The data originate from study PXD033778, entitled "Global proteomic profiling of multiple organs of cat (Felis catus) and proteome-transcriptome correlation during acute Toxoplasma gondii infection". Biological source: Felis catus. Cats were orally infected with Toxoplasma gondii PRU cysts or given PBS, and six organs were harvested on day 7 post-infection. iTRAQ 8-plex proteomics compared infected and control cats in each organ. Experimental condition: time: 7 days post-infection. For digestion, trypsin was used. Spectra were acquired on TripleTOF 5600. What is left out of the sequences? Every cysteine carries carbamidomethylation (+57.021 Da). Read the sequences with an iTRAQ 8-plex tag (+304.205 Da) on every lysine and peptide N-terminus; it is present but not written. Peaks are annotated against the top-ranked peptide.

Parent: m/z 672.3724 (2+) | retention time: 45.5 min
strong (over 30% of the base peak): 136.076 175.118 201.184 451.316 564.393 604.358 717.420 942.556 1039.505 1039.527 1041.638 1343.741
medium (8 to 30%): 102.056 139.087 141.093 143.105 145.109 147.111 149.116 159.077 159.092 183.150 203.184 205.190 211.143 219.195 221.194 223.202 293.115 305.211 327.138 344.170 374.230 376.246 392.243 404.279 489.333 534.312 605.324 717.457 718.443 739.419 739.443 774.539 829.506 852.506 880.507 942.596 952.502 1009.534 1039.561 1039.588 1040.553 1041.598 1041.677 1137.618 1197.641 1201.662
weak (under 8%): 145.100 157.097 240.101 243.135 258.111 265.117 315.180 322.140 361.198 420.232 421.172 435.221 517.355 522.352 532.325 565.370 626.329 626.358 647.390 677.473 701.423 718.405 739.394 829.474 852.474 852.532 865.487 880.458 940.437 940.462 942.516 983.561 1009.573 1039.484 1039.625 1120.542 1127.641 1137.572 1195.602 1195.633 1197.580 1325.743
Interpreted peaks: 175.118 y1, 361.198 y2, 605.324 y4, 718.405 y5, 865.487 y6, 952.502 y7, 392.243 b1, 739.419 b4, 852.506 b5, 983.561 b6, 344.170 y2-NH3, 1343.741 precursor, 159.092 Imm-W, 305.211 whole tag
Rank 1: SSFLIMWR
Posterior probability: 90%
Formula: C56[13C]7H98N15[15N]O14S | Bonds covered: 7 of 7 | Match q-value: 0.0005 | Source protein: Vacuolar protein-sorting-associated protein 25 (TWIST1, A0ABI7X709) | Position in protein: 150-157 | Observed mass: 1342.730 Da